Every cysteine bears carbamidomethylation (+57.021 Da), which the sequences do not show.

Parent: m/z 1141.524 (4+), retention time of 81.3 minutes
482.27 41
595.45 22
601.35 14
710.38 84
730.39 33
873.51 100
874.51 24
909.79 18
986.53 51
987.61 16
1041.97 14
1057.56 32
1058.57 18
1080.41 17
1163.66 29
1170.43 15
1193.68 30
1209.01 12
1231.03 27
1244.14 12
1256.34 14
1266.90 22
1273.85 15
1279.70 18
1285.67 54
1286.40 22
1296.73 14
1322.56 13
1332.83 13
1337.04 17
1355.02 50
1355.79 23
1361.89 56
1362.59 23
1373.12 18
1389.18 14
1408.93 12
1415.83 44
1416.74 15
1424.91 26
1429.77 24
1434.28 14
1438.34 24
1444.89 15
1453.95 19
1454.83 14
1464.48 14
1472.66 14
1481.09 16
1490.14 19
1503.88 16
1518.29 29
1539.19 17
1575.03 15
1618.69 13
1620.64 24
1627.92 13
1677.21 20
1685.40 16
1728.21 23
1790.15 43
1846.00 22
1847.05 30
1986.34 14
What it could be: {"VSDTVVEPYNTTLSVHQLVENSDESMCIDNEALYDICFR": "probable"}
Mods: only the fixed ones | Explained intensity: 45% | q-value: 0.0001 | Source protein: Tubulin beta chain (TB927.1.2330, Q4GYY6) | Location: 175-213 | Observed mass: 4562.067 Da | Order taken from the database: V1-V5, P8-V19, E20-N21, S22-S25, D29-E31, C37-R39
Annotation: {"482.27": "y3", "595.45": "y4", "601.35": "b6", "710.38": "y5", "730.39": "b7", "873.51": "y6", "874.51": "y6 M+1", "986.53": "y7", "987.61": "y7 M+1", "1041.97": "b19^2+", "1057.56": "y8", "1058.57": "y8 M+1", "1163.66": "b21^2+", "1355.02": "y34^3+", "1373.12": "b25^2+", "1415.83": "y11", "1416.74": "y11 M+1", "1438.34": "b26^2+", "1518.29": "b27^2+", "1575.03": "b28^2+", "1846.00": "b33^2+"}

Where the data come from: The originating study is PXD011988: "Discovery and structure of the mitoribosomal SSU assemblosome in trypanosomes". Sample: Trypanosoma brucei brucei TREU927. The sample: strain: TREU927; material: affinity-purified mitoribosomal small subunit assembly intermediate. Digestion: trypsin. Instrument | LTQ Orbitrap Elite. Fragment tolerance: 0.5 m/z.